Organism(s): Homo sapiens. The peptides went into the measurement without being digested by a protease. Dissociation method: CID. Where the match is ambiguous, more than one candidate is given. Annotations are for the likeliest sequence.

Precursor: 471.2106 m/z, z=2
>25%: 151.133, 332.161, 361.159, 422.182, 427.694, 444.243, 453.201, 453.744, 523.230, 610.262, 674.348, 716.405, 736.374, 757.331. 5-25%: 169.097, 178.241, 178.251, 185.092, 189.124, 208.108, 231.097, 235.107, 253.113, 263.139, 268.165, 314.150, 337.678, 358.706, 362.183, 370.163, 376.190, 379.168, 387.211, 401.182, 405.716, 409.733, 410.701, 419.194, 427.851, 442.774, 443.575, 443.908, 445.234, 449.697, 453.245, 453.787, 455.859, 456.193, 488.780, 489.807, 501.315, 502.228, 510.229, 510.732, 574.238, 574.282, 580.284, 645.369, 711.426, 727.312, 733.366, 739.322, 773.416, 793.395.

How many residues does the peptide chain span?
9 residues in total.

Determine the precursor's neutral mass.
The expression (m/z − 1.00728) × 2 evaluates to 940.407 Da.

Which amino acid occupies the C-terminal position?
Cysteine, symbol C.

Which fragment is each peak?
422.18 = y4, 523.23 = y5, 610.26 = y6, 757.33 = y7, 379.17 = y7^2, 427.69 = y8^2, 185.09 = b2, 332.16 = b3, 419.19 = b4, 733.37 = b7, 410.70 = b8^2, 253.11 = y5-H2O^2, 739.32 = y7-H2O, 370.16 = y7-H2O^2, 314.15 = b3-H2O, 401.18 = b4-H2O, 502.23 = b5-H2O

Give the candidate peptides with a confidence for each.
SPFSTGRSC
Reliability: secure
Competing matches: none found

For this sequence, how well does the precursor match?
Computed m/z 471.2109, giving -0.7 ppm error.